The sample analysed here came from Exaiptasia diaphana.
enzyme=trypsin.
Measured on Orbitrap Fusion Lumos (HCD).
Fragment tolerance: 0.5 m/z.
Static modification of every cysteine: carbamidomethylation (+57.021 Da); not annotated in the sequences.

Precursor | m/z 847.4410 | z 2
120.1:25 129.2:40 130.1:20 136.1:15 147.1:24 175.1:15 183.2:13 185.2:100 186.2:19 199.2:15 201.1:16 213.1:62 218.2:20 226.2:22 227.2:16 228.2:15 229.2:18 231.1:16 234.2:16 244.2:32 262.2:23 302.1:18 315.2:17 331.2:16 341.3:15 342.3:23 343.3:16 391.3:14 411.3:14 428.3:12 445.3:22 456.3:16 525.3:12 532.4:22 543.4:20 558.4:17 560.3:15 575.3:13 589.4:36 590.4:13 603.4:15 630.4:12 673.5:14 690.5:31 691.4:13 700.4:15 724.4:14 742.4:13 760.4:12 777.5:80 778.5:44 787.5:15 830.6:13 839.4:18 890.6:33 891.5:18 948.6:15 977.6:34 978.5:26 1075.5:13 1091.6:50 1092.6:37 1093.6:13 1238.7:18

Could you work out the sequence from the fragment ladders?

Charge 2+ and m/z 847.4410 put the neutral mass of the precursor at 1692.867 Da.

y fragments, read from the C-terminus, starting with one water and one proton (19.018):
y1 147.1: +128.1 = K/Q
y2 218.2: +71.1 = A
y3 331.2: +113.0 = L/I
y4 445.3: +114.1 = N
y5 532.4: +87.1 = S
y6 589.4: +57.0 = G
y7 690.5: +101.1 = T
y8 777.5: +87.0 = S
y9 890.6: +113.1 = L/I
y10 977.6: +87.0 = S
y11 1091.6: +114.0 = N
y12 1238.7: +147.1 = F
From the last y ion to the intact peptide (MH+): 455.2 = a stretch of undetermined residues

Starting from a proton (1.007), the b series reads from the N-terminus:
b2 213.1: +212.1 = possibly D + P, or L/I + V
b3 342.3: +129.2 = E
b4 456.3: +114.0 = N
b5 603.4: +147.1 = F

Together the steps give [gap 212.1]ENFNSLSTGSNLA(K/Q), with each open stretch written as its mass. Read L as L or I.

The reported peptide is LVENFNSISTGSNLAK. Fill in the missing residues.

LV accounts for the 212.1 gap (calc. 212.152).
The peptide's calculated mass is 1692.868 Da.

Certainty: very strong
Fragment matches:
* 120.1 = immonium F
* 129.2 = y1-H2O+
* 147.1 = y1+
* 185.2 = a2+
* 213.1 = b2+
* 218.2 = y2+
* 331.2 = y3+
* 342.3 = b3+
* 428.3 = a4+ or y4-NH3+
* 445.3 = y4+
* 456.3 = b4+
* 532.4 = y5+
* 575.3 = a5+
* 589.4 = y6+
* 590.4 = y6+ 13C
* 603.4 = b5+
* 690.5 = y7+
* 691.4 = y7+ 13C
* 700.4 = b6-NH3+
* 760.4 = y8-NH3+
* 777.5 = y8+
* 778.5 = y8+ 13C
* 787.5 = b7-NH3+
* 890.6 = y9+
* 891.5 = y9+ 13C
* 977.6 = y10+
* 978.5 = y10+ 13C
* 1091.6 = y11+
* 1092.6 = y11+ 13C
* 1238.7 = y12+